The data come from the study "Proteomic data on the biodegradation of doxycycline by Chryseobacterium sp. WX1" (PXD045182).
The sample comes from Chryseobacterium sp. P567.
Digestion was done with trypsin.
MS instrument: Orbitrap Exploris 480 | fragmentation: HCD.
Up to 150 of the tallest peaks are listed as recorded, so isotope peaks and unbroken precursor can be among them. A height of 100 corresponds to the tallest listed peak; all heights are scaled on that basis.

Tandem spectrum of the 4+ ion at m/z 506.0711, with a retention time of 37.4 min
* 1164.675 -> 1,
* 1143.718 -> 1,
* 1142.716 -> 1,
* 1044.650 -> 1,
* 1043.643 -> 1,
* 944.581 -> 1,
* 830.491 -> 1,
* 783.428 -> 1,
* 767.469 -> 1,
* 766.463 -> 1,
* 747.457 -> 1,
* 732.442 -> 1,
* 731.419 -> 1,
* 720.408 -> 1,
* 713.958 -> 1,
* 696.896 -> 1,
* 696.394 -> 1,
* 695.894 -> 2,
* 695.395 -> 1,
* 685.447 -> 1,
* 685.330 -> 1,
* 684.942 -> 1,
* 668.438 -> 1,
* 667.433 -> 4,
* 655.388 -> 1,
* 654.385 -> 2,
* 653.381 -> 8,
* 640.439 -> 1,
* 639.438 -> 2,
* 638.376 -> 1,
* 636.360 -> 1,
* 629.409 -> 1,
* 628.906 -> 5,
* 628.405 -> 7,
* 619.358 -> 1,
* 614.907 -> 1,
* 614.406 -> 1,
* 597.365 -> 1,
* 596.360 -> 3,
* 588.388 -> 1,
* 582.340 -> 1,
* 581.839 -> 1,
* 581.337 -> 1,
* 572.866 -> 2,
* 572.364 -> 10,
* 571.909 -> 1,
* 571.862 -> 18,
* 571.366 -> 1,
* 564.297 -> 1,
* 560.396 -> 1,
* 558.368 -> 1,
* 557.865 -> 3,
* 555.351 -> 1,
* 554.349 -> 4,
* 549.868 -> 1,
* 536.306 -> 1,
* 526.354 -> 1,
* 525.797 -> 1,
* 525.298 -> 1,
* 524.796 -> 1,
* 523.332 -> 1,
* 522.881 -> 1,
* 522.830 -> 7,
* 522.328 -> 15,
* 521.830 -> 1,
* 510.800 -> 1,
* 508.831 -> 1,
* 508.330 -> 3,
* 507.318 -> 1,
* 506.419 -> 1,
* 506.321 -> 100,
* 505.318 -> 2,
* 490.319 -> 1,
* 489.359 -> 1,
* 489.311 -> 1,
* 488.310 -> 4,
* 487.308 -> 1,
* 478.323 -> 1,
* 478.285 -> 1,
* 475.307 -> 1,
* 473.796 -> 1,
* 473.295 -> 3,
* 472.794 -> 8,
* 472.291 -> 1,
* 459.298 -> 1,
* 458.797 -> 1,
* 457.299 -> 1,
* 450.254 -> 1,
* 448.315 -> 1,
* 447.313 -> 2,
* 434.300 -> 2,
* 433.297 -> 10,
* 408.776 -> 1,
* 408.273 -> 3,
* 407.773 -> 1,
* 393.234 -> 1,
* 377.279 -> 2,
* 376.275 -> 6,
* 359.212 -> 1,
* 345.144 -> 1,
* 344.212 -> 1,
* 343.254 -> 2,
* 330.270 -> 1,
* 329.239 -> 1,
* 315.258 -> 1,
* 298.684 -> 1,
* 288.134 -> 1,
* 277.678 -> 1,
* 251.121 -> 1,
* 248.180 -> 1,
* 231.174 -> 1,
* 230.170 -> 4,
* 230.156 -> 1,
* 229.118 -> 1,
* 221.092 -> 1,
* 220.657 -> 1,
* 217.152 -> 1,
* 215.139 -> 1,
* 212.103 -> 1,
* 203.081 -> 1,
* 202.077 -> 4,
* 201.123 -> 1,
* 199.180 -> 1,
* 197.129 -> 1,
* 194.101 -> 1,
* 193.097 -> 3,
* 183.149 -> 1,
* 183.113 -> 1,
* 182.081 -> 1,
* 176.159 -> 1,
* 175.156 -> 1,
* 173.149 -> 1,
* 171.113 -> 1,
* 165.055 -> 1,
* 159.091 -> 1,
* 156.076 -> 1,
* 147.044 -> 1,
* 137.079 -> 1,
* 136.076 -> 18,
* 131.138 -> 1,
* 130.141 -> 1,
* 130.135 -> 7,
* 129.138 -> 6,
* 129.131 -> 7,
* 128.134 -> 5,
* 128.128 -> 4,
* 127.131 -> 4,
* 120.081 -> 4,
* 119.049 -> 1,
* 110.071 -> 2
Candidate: (+229.16)-K(+229.16)IDEVVLIGYGK(+229.16) (very strong)
PTMs: a TMT 6/10/11-plex tag on the N-terminus, a TMT 6/10/11-plex tag on K1 and a TMT 6/10/11-plex tag on K12
Mass error: +0.6 ppm
Explained intensity: 50%
Bonds covered: 9 of 11
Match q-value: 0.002
Protein: SusC/RagA family TonB-linked outer membrane protein (EU348_09365, A0A411DLY8)
Order taken from the database: K1-D3
Assignments: 376.275 [y1], 433.297 [y2], 217.152 [y2++], 596.360 [y3], 298.684 [y3++], 653.381 [y4], 766.463 [y5], 408.273 [b3++], 944.581 [b4], 472.794 [b4++], 1043.643 [b5], 522.328 [b5++], 1142.716 [b6], 571.862 [b6++], 628.405 [b7++], 684.942 [b8++], 636.360 [y4-NH3], 171.113 [IG internal], 193.097 [GY-CO internal], 201.123 [ID-CO internal], 221.092 [GY internal], 229.118 [ID internal], 136.076 [Y immonium], 230.170 [tag ion], 127.131 [reporter ion], 128.128 [reporter ion], 128.134 [reporter ion], 129.131 [reporter ion], 129.138 [reporter ion], 130.135 [reporter ion], 130.141 [reporter ion], 131.138 [reporter ion], 137.079 [Y immonium isotope], 194.101 [GY-CO internal isotope], 231.174 [tag ion isotope], 377.279 [y1 isotope], 408.776 [b3++ isotope], 434.300 [y2 isotope], 473.295 [b4++ isotope], 473.796 [b4++ 2nd isotope], 522.830 [b5++ isotope], 523.332 [b5++ 2nd isotope], 572.364 [b6++ isotope], 572.866 [b6++ 2nd isotope], 597.365 [y3 isotope], 628.906 [b7++ isotope], 629.409 [b7++ 2nd isotope], 654.385 [y4 isotope], 655.388 [y4 2nd isotope], 685.447 [b8++ isotope], 767.469 [y5 isotope], 1044.650 [b5 isotope], 1143.718 [b6 isotope]